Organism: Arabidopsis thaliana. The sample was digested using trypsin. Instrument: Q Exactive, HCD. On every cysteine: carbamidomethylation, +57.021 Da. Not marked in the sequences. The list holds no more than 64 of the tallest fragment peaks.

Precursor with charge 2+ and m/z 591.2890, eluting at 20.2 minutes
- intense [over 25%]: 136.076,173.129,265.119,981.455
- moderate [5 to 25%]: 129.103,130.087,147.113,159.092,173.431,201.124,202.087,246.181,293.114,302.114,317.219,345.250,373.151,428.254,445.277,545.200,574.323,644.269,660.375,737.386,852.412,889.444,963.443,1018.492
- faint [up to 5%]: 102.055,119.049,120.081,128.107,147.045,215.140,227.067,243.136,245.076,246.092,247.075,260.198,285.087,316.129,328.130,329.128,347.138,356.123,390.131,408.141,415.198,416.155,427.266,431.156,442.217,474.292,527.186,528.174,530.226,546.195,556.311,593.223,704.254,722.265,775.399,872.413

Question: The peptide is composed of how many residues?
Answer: Number of residues: 10.

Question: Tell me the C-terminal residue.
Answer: K, lysine.

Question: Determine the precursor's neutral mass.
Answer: The m/z less the proton mass (1.00728), all multiplied by 2, is 1180.563 Da.

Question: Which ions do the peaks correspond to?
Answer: y1 +K 147.113, y2 +L 260.198, y3 +G 317.219, y4 +Q 445.277, y5 +E 574.323, y6 +Y 737.386, y7 +D 852.412, y8 +E 981.455, b2 +SL 201.124, y1-H2O 129.103, y1-NH3 130.087, y4-H2O 427.266, y4-NH3 428.254, y5-H2O 556.311, y8-H2O 963.443, a2 173.129, internal LE-CO 215.140, internal ED-H2O 227.067, internal LE 243.136, internal ED 245.076, internal YE-CO 265.119, internal YE 293.114, internal EDY-H2O 390.131, internal EDY 408.141, imm E 102.055, imm Y 136.076

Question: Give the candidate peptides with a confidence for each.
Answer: SLEDYEQGLK - 99%

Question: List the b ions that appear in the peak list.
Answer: b2.

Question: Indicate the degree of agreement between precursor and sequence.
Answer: By calculation the m/z is 591.2879, which means an error of +1.9 ppm.

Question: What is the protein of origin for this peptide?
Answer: Aldehyde dehydrogenase family 7 member B4 (ALDH7B4, Q9SYG7), residues 54 to 63.

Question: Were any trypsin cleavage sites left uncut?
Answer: It has none.